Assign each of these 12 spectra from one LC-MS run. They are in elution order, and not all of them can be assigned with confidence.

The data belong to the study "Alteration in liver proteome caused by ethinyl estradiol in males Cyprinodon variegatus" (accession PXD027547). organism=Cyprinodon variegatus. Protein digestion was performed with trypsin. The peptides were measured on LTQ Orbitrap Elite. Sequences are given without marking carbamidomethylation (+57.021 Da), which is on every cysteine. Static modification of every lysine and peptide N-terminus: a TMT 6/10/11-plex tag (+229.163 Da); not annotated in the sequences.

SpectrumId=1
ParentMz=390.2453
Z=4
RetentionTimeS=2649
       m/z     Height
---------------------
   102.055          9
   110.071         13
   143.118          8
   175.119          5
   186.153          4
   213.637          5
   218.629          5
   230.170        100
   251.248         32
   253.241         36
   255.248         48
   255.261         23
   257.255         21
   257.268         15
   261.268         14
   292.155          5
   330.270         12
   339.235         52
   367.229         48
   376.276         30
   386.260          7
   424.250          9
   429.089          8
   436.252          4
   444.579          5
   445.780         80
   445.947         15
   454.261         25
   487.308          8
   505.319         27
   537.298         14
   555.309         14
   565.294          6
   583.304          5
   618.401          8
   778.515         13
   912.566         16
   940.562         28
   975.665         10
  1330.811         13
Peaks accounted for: 376.276 -> y1 +K, 505.319 -> y2 +E, 618.401 -> y3 +L, 975.665 -> y4 +K, 367.229 -> b1 +H, 454.261 -> b2 +S, 583.304 -> b3 +E, 292.155 -> b3^2, 940.562 -> b4 +K, 487.308 -> y2-H2O, 436.252 -> b2-H2O, 218.629 -> b2-H2O^2, 565.294 -> b3-H2O, 339.235 -> a1, 555.309 -> a3, 912.566 -> a4, 102.055 -> immonium E, 110.071 -> immonium H, 230.170 -> intact tag
Interpretation: HSEKLEK (98%)
Modifications: only the fixed ones

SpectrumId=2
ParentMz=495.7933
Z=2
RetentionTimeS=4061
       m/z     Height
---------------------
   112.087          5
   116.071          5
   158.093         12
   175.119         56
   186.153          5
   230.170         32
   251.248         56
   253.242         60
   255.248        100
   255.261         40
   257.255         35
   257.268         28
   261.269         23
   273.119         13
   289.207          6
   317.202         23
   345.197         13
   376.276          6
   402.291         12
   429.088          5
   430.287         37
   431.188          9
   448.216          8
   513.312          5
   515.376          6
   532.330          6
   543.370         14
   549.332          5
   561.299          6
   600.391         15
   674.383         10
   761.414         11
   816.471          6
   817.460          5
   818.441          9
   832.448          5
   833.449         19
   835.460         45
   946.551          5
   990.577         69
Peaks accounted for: 175.119 -> y1 +R, 448.216 -> y4 +GTD, 561.299 -> y5 +I, 674.383 -> y6 +L, 317.202 -> b1 +S, 430.287 -> b2 +L, 543.370 -> b3 +I, 600.391 -> b4 +G, 816.471 -> b6 +TD, 158.093 -> y1-NH3, 273.119 -> y2-NH3, 431.188 -> y4-NH3, 289.207 -> a1, 402.291 -> a2, 515.376 -> a3, 990.577 -> p, 112.087 -> immonium R-NH3, 230.170 -> intact tag
Interpretation: SLIGTDR (85%); alternatively none of these (15%)
Modifications: only the fixed ones

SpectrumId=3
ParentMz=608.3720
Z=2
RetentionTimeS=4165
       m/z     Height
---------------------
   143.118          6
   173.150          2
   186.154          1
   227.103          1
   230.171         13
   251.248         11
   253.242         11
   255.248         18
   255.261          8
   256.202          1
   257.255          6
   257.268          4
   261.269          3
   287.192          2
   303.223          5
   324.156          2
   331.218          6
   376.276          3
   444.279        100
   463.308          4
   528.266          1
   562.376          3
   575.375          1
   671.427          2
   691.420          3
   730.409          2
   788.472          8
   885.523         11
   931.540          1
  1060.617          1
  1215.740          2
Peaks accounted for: 376.276 -> y1 +K, 463.308 -> y2 +S, 562.376 -> y3 +V, 691.420 -> y4 +E, 788.472 -> y5 +P, 885.523 -> y6 +P, 331.218 -> b1 +T, 303.223 -> a1, 1215.740 -> p, 230.171 -> intact tag
Interpretation: TPPEVSK (95%)
Modifications: only the fixed ones

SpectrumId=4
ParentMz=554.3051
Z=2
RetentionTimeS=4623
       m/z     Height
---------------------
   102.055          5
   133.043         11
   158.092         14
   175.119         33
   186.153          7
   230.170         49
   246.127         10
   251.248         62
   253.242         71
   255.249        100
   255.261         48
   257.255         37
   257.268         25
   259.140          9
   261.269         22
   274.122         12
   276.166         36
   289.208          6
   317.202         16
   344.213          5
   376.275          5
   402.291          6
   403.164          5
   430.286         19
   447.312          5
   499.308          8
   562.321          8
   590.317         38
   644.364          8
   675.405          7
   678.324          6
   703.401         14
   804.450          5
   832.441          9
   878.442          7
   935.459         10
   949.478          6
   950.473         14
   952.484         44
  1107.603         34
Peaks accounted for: 175.119 -> y1 +R, 276.166 -> y2 +T, 678.324 -> y5 +CLE, 317.202 -> b1 +S, 430.286 -> b2 +L, 590.317 -> b3 +C, 703.401 -> b4 +L, 832.441 -> b5 +E, 158.092 -> y1-NH3, 259.140 -> y2-NH3, 289.208 -> a1, 402.291 -> a2, 562.321 -> a3, 675.405 -> a4, 804.450 -> a5, 1107.603 -> p, 403.164 -> int. CLE, 102.055 -> immonium E, 133.043 -> immonium C(cam), 230.170 -> intact tag
Interpretation: SLCLETR (90%)
Modifications: only the fixed ones

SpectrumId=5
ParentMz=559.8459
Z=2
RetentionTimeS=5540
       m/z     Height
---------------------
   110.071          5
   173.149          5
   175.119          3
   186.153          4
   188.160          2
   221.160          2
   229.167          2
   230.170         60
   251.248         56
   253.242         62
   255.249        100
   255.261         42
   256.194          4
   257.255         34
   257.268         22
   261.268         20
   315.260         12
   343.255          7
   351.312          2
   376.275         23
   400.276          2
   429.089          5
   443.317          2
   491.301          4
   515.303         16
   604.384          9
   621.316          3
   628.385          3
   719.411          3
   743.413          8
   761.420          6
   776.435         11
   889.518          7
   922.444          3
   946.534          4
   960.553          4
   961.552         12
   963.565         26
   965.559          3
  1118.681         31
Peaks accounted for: none
Interpretation: none found

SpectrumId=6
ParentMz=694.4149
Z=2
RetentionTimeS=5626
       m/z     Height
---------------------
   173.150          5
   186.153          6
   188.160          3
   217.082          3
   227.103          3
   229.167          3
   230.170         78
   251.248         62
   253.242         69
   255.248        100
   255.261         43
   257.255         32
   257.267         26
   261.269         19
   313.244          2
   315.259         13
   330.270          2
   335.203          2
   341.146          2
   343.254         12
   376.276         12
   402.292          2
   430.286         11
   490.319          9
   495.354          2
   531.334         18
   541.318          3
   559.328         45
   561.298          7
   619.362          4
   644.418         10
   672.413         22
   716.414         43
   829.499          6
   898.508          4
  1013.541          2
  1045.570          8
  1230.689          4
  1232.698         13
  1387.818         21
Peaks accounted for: 376.276 -> y1 +K, 490.319 -> y2 +N, 619.362 -> y3 +E, 716.414 -> y4 +P, 829.499 -> y5 +L, 1045.570 -> y7 +SE, 343.254 -> b1 +L, 430.286 -> b2 +S, 559.328 -> b3 +E, 672.413 -> b4 +L, 898.508 -> b6 +PE, 541.318 -> b3-H2O, 315.259 -> a1, 402.292 -> a2, 531.334 -> a3, 644.418 -> a4, 1387.818 -> p, 341.146 -> int. PEN, 230.170 -> intact tag
Interpretation: LSELPENK (98%)
Modifications: only the fixed ones

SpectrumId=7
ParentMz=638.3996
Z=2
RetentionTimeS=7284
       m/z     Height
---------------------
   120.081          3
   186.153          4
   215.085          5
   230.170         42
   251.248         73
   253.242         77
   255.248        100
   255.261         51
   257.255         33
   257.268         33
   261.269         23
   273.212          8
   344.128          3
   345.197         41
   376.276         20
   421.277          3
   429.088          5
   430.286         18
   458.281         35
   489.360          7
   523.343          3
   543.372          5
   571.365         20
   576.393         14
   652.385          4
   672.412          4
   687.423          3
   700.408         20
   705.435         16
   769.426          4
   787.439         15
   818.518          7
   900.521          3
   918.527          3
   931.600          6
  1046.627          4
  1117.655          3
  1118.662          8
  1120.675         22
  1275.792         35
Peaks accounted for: 376.276 -> y1 +K, 489.360 -> y2 +L, 576.393 -> y3 +S, 705.435 -> y4 +E, 818.518 -> y5 +I, 931.600 -> y6 +L, 345.197 -> b1 +D, 458.281 -> b2 +L, 571.365 -> b3 +I, 700.408 -> b4 +E, 787.439 -> b5 +S, 900.521 -> b6 +L, 687.423 -> y4-H2O, 769.426 -> b5-H2O, 430.286 -> a2, 543.372 -> a3, 672.412 -> a4, 1275.792 -> p, 230.170 -> intact tag
Interpretation: DLIESLK (95%)
Modifications: only the fixed ones

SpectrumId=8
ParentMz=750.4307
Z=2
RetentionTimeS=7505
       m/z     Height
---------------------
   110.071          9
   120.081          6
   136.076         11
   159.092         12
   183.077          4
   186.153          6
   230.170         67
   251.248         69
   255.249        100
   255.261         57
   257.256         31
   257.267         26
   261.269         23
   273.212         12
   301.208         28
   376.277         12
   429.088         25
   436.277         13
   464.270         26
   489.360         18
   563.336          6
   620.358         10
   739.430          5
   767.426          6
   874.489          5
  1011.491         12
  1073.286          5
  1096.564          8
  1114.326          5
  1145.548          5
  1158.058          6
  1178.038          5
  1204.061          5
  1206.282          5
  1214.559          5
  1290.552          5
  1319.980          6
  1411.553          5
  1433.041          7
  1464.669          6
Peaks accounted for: 376.277 -> y1 +K, 489.360 -> y2 +L, 301.208 -> b1 +A, 464.270 -> b2 +Y, 563.336 -> b3 +V, 620.358 -> b4 +G, 767.426 -> b5 +F, 1011.491 -> b7 +ED, 273.212 -> a1, 436.277 -> a2, 739.430 -> a5, 120.081 -> immonium F, 136.076 -> immonium Y, 230.170 -> intact tag
Interpretation: AYVGFEDLK (95%)
Modifications: only the fixed ones

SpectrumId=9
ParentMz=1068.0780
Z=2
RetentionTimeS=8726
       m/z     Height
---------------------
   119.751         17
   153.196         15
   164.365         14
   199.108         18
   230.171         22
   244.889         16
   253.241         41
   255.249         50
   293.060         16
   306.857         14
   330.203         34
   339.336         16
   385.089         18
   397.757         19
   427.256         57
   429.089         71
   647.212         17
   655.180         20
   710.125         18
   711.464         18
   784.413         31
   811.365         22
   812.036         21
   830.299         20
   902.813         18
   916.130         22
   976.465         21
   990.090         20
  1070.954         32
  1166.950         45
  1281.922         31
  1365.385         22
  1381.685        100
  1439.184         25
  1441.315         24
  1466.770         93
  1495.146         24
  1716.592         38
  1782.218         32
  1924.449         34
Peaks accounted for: 330.203 -> y3 +PTL, 427.256 -> y4 +P, 1381.685 -> b8, 230.171 -> intact tag
Interpretation: GFCKEDEGITLPPTL (55%); alternatively none of these (45%)

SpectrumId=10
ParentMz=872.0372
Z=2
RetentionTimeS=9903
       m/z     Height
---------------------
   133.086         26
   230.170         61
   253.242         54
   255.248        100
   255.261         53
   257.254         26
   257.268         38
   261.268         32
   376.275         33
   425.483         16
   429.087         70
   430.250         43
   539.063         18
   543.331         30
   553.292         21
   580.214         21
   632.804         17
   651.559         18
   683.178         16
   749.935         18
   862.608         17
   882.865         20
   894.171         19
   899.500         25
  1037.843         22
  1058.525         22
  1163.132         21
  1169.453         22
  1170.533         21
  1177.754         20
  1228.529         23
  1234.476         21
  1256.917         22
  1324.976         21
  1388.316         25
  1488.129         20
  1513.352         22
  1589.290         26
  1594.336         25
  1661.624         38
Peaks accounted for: 376.275 -> y1 +K, 430.250 -> b2 +AE, 543.331 -> b3 +L, 899.500 -> b6 +INE, 230.170 -> intact tag
Interpretation: AELINEIEILK (35%); alternatively none of these (65%)

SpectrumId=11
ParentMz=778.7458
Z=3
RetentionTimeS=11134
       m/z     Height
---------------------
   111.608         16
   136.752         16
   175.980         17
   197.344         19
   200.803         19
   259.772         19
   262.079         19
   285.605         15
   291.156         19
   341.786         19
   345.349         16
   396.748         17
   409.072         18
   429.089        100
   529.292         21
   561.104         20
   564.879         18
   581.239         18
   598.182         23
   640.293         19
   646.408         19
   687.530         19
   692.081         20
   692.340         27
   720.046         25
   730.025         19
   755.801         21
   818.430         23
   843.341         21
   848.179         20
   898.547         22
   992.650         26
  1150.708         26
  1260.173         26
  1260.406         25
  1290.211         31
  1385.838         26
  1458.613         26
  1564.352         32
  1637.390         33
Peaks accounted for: 529.292 -> b3 +DSP, 692.340 -> b4 +Y
Interpretation: DSPYNFNIPPITTLEDIR (25%); alternatively none of these (75%)

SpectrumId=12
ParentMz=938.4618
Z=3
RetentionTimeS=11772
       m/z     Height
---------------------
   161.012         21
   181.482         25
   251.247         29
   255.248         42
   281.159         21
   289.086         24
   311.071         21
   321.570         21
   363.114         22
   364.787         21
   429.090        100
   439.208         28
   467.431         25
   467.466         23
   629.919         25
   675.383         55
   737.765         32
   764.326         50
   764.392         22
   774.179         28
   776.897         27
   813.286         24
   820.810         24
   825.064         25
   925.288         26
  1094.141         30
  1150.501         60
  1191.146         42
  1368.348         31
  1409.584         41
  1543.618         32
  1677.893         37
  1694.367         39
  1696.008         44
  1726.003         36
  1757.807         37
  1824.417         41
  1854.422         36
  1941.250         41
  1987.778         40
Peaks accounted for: 675.383 -> y4, 764.326 -> b4, 1150.501 -> b8, 281.159 -> y3-NH3^2
Interpretation: MCDQISDAVLDAFLSQDPDSK (60%); alternatively none of these (40%)